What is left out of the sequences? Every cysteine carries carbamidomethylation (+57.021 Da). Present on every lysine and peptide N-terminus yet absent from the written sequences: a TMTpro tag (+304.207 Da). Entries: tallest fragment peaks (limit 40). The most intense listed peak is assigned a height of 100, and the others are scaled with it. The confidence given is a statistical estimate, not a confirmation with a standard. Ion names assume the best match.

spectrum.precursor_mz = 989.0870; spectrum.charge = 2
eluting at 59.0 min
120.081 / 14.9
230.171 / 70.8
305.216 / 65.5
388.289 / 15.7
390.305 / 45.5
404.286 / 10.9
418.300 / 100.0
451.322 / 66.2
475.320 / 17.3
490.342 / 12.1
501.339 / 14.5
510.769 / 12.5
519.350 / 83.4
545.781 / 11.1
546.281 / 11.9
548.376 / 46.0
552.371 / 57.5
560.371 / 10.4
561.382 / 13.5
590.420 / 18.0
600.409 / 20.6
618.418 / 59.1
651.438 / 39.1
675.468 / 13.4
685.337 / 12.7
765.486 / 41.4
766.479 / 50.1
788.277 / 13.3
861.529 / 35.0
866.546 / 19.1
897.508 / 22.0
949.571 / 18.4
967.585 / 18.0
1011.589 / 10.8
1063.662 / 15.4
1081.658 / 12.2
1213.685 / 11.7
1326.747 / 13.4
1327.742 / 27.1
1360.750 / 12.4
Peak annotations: y1 +K at 451.322; y2 +T at 552.371; y3 +V at 651.438; y5 +MD at 897.508; b1 +L at 418.300; b2 +T at 519.350; b3 +V at 618.418; b4 +F at 765.486; b6 +TT at 967.585; b9 +LMD at 1326.747; b2-H2O at 501.339; b3-H2O at 600.409; b6-H2O at 949.571; a1 at 390.305; a3 at 590.420; imm(F) at 120.081; intact tag at 305.216
First choice: LTVFTTLMDVTK
Est. probability: 99%
Other possibilities: none
Elemental formula: C78[13C]14H155N15[15N]4O25S | Monoisotopic mass: 1976.1513 Da | Error: +4.1 ppm | Backbone bonds with an ion: 9 of 11 | Species: Mus musculus | Measured neutral mass: 1976.159 Da | Order not fixed by the main ion series: M8-D9

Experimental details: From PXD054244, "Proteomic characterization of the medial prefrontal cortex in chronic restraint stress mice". Sample origin: Mus musculus. Sample conditions: material: medial prefrontal cortex. The peptides result from digestion with trypsin. Tandem mass spectra were obtained on Orbitrap Fusion Lumos.